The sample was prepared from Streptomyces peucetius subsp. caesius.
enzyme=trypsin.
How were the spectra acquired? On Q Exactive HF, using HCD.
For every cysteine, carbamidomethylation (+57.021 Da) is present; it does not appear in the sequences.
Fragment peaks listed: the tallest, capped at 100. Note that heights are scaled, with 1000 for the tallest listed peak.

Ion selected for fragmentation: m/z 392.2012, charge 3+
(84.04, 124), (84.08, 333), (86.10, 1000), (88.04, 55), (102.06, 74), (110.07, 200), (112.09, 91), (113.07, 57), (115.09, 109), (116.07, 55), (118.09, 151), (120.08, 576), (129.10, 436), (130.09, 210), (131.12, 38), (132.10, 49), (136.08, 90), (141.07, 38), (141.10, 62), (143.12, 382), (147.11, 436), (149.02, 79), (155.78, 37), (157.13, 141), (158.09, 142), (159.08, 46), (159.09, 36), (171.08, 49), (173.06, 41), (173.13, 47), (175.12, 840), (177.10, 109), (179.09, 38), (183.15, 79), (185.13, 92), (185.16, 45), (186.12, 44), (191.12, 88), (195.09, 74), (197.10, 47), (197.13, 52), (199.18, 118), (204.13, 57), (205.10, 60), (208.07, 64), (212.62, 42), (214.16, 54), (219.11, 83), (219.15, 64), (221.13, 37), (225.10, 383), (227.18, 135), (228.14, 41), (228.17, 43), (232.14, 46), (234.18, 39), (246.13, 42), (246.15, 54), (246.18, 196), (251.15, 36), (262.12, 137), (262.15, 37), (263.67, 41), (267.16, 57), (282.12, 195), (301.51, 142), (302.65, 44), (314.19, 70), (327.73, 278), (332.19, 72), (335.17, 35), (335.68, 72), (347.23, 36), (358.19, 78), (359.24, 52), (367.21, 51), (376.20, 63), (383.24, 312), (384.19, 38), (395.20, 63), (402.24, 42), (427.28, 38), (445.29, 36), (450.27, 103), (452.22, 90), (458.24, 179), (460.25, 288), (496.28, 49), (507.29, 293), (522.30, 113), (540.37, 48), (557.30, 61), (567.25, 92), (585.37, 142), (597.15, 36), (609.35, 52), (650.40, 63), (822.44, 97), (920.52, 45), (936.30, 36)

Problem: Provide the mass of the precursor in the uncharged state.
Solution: 1173.582 Da = 3 × (m/z − 1.00728).

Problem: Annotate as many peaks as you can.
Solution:
84.08  Imm-K-NH3
86.10  Imm-L/I
88.04  Imm-D
110.07  Imm-H
120.08  Imm-F
129.10  y_1-H2O
130.09  y_1-NH3
147.11  y_1
197.10  a_2
197.13  y_3^2+
225.10  b_2
228.14  int(GLG)
246.18  y_2
262.12  int(GGF)
282.12  b_3
367.21  a_4
395.20  b_4
450.27  y_4
452.22  b_5
507.29  y_5
567.25  b_6

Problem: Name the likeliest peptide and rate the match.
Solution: SHGLGDTGGFVK, probability 0.99

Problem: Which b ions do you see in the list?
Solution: b2, b3, b4, b5 and b6.